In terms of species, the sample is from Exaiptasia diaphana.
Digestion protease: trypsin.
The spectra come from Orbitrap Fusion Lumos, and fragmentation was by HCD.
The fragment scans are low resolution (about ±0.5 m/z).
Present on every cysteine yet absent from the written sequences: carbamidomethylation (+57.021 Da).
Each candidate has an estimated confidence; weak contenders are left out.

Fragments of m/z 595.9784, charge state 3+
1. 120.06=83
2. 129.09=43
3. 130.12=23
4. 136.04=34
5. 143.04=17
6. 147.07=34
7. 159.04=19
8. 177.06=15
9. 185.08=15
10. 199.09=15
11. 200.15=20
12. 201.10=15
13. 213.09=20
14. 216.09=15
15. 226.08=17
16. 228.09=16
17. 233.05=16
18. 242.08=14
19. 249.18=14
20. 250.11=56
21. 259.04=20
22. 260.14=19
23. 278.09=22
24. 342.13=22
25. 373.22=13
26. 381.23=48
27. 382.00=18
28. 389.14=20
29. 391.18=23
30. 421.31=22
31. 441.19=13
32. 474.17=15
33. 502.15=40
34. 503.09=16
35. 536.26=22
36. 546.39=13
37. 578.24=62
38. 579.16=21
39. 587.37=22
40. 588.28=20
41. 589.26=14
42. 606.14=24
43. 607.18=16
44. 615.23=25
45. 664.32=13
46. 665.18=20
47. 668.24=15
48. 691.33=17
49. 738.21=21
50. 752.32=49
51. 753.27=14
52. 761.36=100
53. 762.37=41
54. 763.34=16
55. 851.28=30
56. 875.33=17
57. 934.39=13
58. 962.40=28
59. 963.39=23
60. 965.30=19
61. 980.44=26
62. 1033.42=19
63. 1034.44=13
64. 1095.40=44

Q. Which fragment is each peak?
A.
147.07  y1 +K
260.14  y2 +I
373.22  y3 +L
536.26  y4 +Y
664.32  y5 +Q
761.36  y6 +P
381.23  y6++
875.33  y7 +N
962.40  y8 +S
1033.42  y9 +A
278.09  b2 +NY
391.18  b3 +I
606.14  b5 +NT
129.09  y1-H2O
242.08  y2-H2O
250.11  a2
578.24  a5
120.06  F immonium
136.04  Y immonium
762.37  y6 isotope
1034.44  y9 isotope

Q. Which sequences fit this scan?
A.
1. NYINTFASNPQYLIK (99%)

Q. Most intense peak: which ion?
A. The peak at m/z 761.36 is y6: the last 6 residues (PQYLIK), charge 1+.

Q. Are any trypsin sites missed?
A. Missed sites: 0.